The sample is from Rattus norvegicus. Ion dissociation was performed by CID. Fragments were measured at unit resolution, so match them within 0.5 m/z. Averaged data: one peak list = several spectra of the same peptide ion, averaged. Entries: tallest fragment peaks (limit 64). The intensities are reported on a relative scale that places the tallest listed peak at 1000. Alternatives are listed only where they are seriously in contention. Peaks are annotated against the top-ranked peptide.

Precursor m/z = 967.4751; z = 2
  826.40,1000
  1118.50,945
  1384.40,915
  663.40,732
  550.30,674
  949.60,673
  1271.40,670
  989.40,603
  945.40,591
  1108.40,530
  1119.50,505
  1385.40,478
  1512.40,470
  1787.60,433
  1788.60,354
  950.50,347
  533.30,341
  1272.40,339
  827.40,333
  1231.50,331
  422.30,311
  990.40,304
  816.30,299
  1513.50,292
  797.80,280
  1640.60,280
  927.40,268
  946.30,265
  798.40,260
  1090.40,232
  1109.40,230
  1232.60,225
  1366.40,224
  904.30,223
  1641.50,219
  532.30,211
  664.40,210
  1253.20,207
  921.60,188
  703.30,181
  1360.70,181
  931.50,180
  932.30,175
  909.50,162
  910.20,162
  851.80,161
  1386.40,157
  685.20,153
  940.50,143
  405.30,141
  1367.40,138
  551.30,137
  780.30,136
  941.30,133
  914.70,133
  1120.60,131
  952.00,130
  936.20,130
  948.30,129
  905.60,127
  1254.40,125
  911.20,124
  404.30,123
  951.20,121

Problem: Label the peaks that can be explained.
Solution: 422.30 -> y3 | 532.30 -> y4-18 | 550.30 -> y4 | 551.30 -> y4 iso1 | 663.40 -> y5 | 664.40 -> y5 iso1 | 685.20 -> b6-18 | 703.30 -> b6 | 798.40 -> b7-18 | 816.30 -> b7 | 826.40 -> y6 | 827.40 -> y6 iso1 | 927.40 -> b8-18 | 945.40 -> b8 | 946.30 -> b8 iso1 | 989.40 -> y7 | 990.40 -> y7 iso1 | 1090.40 -> b9-18 | 1108.40 -> b9 | 1109.40 -> b9 iso1 | 1118.50 -> y8 | 1119.50 -> y8 iso1 | 1231.50 -> y9 | 1232.60 -> y9 iso1 | 1271.40 -> b10 | 1272.40 -> b10 iso1 | 1360.70 -> y10 | 1366.40 -> b11-18 | 1367.40 -> b11-18 iso1 | 1384.40 -> b11 | 1385.40 -> b11 iso1 | 1512.40 -> b12 | 1513.50 -> b12 iso1 | 1640.60 -> b13 | 1641.50 -> b13 iso1 | 1787.60 -> b14 | 1788.60 -> b14 iso1

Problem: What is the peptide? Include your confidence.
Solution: ITTEEEIEYYIQQFK
Confidence: confident, 99%
Alternative assignments: none